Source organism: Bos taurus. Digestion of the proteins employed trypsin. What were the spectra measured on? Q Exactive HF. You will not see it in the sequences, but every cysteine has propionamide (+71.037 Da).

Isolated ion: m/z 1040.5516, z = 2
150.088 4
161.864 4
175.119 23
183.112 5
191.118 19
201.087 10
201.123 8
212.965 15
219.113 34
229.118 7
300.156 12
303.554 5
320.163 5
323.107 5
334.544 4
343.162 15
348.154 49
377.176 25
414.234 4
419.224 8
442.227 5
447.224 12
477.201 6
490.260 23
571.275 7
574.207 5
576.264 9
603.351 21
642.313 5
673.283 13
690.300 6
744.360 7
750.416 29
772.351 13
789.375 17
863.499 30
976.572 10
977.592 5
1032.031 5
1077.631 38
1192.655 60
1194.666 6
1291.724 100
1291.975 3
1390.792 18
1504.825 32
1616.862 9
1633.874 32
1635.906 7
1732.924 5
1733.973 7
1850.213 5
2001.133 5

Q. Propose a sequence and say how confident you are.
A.
- FAEVENVVDTILFLLSDR (99%)

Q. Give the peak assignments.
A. 175.119 y1 | 377.176 y3 | 490.260 y4 | 603.351 y5 | 750.416 y6 | 863.499 y7 | 976.572 y8 | 1077.631 y9 | 1192.655 y10 | 1291.724 y11 | 1390.792 y12 | 1504.825 y13 | 1633.874 y14 | 1732.924 y15 | 219.113 b2 | 348.154 b3 | 447.224 b4 | 576.264 b5 | 690.300 b6 | 789.375 b7 | 1616.862 y14-NH3 | 673.283 b6-NH3 | 772.351 b7-NH3 | 191.118 a2 | 320.163 a3 | 1032.031 prec-NH3++ | 183.112 int. LS-H2O | 201.087 int. AE | 201.123 int. LS | 229.118 int. EV | 300.156 int. AEV | 343.162 int. VEN | 442.227 int. VENV

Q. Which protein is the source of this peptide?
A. L-xylulose reductase (DCXR, Q1JP75), residues 209 to 226.